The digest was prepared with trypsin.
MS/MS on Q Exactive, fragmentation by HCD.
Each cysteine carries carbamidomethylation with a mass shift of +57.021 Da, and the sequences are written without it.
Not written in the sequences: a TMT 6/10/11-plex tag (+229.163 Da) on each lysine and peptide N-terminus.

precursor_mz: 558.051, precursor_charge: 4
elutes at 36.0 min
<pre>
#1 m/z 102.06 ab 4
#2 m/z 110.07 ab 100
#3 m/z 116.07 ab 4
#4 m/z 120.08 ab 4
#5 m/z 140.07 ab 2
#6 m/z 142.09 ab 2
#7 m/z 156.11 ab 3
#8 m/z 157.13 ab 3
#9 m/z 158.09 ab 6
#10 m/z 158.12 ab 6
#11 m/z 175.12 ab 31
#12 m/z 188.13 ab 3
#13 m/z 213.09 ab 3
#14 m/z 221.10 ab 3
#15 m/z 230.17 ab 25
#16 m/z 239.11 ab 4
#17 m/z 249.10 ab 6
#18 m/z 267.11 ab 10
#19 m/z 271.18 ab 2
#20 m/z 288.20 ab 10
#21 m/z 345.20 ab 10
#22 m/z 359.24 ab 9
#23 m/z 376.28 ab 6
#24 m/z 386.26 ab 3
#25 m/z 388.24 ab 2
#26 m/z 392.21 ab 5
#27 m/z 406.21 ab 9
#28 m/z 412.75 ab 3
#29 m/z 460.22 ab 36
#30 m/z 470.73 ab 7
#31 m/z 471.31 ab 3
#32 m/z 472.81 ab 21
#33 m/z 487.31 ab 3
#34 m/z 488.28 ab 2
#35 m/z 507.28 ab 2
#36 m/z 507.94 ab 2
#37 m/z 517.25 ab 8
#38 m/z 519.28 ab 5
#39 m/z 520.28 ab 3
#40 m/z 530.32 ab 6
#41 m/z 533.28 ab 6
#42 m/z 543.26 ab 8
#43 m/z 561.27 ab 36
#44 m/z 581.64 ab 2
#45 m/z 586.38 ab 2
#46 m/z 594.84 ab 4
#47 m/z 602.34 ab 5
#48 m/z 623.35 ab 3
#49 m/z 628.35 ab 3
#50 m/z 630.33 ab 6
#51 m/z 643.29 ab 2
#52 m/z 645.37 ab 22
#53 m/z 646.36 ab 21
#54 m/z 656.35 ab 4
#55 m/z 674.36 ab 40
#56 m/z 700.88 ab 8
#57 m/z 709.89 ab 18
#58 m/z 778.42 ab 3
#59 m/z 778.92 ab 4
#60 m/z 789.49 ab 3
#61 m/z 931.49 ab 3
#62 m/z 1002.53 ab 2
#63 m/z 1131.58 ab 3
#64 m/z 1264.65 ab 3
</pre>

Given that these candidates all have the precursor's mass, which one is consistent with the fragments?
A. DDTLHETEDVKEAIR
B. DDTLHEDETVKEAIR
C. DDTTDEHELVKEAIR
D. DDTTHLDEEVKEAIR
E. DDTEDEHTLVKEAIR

It is A, DDTLHETEDVKEAIR.

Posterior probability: 99%
Identified fragments: {"imm. H": 110.07, "b4": 674.36, "b3": 561.27, "b2": 460.22, "y1": 175.12, "whole tag": 230.17, "y9^2": 645.37, "y6^2": 472.81, "a4": 646.36, "y10^2": 709.89, "int HE": 267.11, "b1": 345.20, "y2": 288.20, "y3": 359.24, "b5^2": 406.21, "y10-H2O^2": 700.88, "b3-H2O": 543.26, "b6^2": 470.73, "int HE-H2O": 249.10, "a3": 533.28, "y7^2": 530.32, "y1-NH3": 158.09, "y11^3": 519.28, "imm. E": 102.06, "y11^2 M+1": 778.92, "b4-H2O": 656.35, "y8^2": 594.84, "int HE-CO": 239.11, "int KE": 487.31, "y11^2": 778.42, "b9^2": 643.29, "y2-NH3": 271.18, "int VKE": 586.38, "y4": 488.28}